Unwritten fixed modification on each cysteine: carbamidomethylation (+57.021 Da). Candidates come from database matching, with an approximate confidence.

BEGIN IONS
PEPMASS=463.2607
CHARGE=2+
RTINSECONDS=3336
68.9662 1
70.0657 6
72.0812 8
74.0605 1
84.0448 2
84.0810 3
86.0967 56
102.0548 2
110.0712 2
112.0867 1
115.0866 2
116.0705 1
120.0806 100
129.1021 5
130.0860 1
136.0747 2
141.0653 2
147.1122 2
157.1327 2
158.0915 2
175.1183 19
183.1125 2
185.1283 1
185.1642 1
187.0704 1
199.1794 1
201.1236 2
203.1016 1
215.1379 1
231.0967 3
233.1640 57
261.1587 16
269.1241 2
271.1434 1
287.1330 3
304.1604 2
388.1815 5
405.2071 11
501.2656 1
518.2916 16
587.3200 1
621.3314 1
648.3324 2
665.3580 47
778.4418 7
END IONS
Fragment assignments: {"175.1183": "y1 +R", "304.1604": "y2 +E", "405.2071": "y3 +T", "518.2916": "y4 +L", "665.3580": "y5 +F", "778.4418": "y6 +L", "261.1587": "b2 +FL", "158.0915": "y1-NH3", "287.1330": "y2-NH3", "388.1815": "y3-NH3", "501.2656": "y4-NH3", "648.3324": "y5-NH3", "233.1640": "a2", "203.1016": "internal TE-CO", "215.1379": "internal LT", "231.0967": "internal TE", "74.0605": "immonium T", "84.0448": "immonium E-H2O", "86.0967": "immonium L/I", "102.0548": "immonium E", "112.0867": "immonium R-NH3", "120.0806": "immonium F"}
Match: FLFLTER (99%)
Modified residues: none | Protein match: Uncharacterized protein (PTTT1_LOCUS33242, A0A8J9T7E9) | Location: 282-288 | Protein's organism: Phaeodactylum tricornutum | Precursor neutral mass: 924.507 Da

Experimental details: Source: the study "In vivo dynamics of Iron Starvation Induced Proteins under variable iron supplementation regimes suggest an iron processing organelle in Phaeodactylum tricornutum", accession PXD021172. Species of origin: Phaeodactylum tricornutum. Conditions of this sample: material: cells. Cleaved with trypsin. Mass spectrometer used: Q Exactive Plus.